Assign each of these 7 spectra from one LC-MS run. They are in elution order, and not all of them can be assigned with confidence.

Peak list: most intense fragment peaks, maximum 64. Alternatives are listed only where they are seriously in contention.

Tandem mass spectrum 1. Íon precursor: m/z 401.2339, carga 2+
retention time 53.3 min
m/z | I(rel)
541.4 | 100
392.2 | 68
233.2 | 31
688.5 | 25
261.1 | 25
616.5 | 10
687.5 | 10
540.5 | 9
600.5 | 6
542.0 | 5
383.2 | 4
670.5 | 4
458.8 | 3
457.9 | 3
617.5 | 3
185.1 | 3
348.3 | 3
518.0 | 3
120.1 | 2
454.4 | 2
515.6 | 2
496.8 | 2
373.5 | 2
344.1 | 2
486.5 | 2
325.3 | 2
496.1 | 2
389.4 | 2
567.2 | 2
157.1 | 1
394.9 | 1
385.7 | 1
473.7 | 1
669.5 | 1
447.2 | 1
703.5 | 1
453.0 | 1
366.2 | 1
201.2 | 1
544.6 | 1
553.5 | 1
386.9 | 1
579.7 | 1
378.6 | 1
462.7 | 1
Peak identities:
y4	454.4
y5	541.4
y6	688.5
b2	261.1
b3	348.3
y6-H2O	670.5
a2	233.2
precursor-H2O++	392.2
F immonium	120.1
Top candidate: IFSEIGK(+8) (prob. 0.95)
Calculated monoisotopic mass: 800.4524 Da | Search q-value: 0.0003

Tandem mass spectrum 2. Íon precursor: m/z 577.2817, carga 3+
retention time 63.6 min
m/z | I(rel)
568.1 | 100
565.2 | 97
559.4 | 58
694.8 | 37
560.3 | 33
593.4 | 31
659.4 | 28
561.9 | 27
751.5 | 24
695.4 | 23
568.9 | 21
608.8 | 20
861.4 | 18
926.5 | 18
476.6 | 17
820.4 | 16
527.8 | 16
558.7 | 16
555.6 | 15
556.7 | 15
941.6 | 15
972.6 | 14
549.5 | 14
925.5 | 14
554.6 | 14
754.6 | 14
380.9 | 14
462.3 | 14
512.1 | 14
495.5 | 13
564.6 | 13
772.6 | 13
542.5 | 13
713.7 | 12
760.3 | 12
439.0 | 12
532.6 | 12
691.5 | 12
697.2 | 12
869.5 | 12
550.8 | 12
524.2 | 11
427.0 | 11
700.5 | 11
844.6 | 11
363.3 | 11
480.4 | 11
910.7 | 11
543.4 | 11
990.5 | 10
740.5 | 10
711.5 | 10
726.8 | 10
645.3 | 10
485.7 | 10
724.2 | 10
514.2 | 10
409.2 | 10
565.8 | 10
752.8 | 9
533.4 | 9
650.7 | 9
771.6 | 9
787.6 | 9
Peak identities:
y5	645.3
y6	760.3
y7	861.4
y8	990.5
b5	480.4
b6	593.4
b7	740.5
b8	869.5
b9++	485.7
Top candidate: K(+8)ASANIFETDEETMK(+8) (prob. 0.60)

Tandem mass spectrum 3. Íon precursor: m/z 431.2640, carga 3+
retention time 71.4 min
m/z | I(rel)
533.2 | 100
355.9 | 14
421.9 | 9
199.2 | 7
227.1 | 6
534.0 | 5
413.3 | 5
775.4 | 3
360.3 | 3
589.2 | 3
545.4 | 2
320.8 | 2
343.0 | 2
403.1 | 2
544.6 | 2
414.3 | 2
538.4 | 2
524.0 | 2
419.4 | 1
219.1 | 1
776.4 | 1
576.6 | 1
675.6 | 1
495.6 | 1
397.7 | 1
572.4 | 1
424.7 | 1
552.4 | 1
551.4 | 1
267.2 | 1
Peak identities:
y9++	533.2
b2	227.1
b10-H2O++	545.4
y9+++ or b6++	355.9
Top candidate: IIPSYHALIVR(+10) (prob. 0.35)

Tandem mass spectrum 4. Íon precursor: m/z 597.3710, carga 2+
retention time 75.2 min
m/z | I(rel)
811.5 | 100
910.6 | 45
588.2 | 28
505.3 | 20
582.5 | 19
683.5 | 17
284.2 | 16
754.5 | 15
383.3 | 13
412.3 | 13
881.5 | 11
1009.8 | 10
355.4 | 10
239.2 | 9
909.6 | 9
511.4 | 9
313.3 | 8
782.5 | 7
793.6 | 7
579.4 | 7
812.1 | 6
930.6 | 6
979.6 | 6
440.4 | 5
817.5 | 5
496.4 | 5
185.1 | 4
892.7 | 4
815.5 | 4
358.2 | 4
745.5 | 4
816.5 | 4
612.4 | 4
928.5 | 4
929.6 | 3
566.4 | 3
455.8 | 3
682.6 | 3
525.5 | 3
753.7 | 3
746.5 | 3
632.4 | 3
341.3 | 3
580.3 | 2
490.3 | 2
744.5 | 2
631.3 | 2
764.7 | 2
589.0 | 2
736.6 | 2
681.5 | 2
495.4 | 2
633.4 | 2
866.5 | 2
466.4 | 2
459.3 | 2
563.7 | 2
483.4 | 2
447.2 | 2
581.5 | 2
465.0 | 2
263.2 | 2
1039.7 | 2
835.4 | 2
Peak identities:
y3	313.3
y4	412.3
y5	525.5
y6	582.5
y7	683.5
y8	754.5
y9	811.5
y10	910.6
y11	1009.8
y11++	505.3
b2	185.1
b3	284.2
b4	383.3
b5	440.4
b6	511.4
b7	612.4
b9	782.5
b10	881.5
b12	1039.7
y2-NH3	239.2
y8-H2O	736.6
y9-H2O	793.6
a4	355.4
precursor-H2O++	588.2
Top candidate: LAVVGATGLVGTK(+8) (prob. 0.99)
Calculated monoisotopic mass: 1192.7271 Da | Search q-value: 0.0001 | Protein: Aspartate-semialdehyde dehydrogenase (asd, A0A0H3KGC8)

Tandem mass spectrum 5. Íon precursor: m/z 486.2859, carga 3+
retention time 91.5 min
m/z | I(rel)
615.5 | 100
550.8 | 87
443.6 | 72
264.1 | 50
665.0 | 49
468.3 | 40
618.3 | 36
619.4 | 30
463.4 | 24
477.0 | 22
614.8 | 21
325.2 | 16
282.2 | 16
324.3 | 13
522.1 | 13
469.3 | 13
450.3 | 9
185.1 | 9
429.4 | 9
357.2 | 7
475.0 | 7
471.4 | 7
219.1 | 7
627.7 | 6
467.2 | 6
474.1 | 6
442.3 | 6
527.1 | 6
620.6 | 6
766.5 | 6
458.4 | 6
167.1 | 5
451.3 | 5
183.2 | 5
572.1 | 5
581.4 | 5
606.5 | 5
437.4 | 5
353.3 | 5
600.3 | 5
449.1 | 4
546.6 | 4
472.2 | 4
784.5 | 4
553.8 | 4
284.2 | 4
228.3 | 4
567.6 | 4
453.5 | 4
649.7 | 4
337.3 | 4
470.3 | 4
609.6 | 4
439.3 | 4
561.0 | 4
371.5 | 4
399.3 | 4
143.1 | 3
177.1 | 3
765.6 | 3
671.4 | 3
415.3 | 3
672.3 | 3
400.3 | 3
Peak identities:
y1	185.1
y8++	429.4
y9++	522.1
y10++	550.8
y11++	615.5
y12++	665.0
y12+++	443.6
b3	228.3
b6	600.3
b8	784.5
Top candidate: GAVEGWIAVVK(+8)PGR(+10) (prob. 0.99)
Calculated monoisotopic mass: 1455.8317 Da | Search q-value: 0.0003 | Protein: Large ribosomal subunit protein uL16 (rplP, A6QJ85)

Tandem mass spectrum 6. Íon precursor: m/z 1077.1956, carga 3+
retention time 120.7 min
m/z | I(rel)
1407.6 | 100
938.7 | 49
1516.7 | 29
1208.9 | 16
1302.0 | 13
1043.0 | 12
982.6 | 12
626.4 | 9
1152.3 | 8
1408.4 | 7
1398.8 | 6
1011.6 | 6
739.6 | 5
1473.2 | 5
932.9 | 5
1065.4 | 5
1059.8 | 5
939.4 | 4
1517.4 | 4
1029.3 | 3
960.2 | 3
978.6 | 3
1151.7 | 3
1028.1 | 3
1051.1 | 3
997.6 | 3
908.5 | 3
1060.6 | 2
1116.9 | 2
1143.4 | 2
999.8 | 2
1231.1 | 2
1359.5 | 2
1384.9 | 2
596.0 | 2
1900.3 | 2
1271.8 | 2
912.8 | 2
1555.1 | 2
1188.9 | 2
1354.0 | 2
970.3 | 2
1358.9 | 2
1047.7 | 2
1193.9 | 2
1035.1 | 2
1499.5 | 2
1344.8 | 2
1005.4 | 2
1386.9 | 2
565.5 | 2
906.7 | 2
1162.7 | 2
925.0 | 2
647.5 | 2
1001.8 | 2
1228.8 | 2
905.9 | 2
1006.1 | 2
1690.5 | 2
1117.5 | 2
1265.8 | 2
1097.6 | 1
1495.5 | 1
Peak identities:
y6	626.4
y7	739.6
y11++	596.0
y18++	1043.0
y20++	1151.7
y21++	1208.9
y22++	1302.0
y24++	1407.6
y25++	1473.2
y26++	1516.7
y9-NH3	908.5
y24+++ or b16++	938.7
b9-NH3 or y25+++	982.6
Top candidate: VVSMPNWNAFEQQSEEYK(+8)ESVIPSSVTK(+8) (prob. 0.90)
Calculated monoisotopic mass: 3228.5620 Da | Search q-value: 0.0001 | Protein: Transketolase (tkt, P66962)

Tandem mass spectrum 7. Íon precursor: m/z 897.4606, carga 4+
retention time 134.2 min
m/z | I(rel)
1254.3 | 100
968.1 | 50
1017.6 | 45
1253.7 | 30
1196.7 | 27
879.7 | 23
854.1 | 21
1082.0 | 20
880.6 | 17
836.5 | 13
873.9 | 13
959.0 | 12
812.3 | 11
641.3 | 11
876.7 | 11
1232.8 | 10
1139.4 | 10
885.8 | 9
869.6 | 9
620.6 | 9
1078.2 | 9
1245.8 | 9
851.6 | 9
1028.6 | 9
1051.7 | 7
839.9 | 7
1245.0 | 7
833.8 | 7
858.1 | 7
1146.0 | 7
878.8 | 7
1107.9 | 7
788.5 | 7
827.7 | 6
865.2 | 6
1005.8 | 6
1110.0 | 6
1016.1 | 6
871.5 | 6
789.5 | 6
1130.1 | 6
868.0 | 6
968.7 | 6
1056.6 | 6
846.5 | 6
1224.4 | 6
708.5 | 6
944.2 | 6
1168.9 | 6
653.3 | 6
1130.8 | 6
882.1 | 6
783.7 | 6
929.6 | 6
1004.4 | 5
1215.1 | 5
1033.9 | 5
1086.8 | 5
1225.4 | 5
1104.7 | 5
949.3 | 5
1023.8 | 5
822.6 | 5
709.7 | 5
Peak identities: no ion series assigned
Top candidate: unidentified

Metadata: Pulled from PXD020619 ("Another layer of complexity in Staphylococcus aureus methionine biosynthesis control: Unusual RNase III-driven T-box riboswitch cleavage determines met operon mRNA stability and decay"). The sample originates from Staphylococcus aureus subsp. aureus str. Newman. Proteolytic enzyme: trypsin. The peptide ions were fragmented by CID. Expect fragment mass errors of up to 0.5 m/z.